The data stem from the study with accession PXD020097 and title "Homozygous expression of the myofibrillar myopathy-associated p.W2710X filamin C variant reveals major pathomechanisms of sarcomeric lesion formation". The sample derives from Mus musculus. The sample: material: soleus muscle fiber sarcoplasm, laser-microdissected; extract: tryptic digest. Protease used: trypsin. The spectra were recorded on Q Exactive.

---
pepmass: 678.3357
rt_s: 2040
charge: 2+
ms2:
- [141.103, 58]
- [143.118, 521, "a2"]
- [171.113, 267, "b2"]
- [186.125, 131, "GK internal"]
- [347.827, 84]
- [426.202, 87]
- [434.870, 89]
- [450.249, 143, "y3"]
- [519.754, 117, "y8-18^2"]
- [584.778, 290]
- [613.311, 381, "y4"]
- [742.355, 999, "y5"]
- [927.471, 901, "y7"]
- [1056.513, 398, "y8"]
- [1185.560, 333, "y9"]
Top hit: GLEEGKEYQFR
ID confidence: 0.99
Modified residues: none; Precursor error: +3.8 ppm; Share of listed intensity explained: 87%; Bond coverage: 6 of 10; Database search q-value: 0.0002; From protein: Titin (Ttn, A2ASS6); Position in protein: 16432-16442; Order not fixed by the main ion series: G1-L2, G5-K6, Q9-R11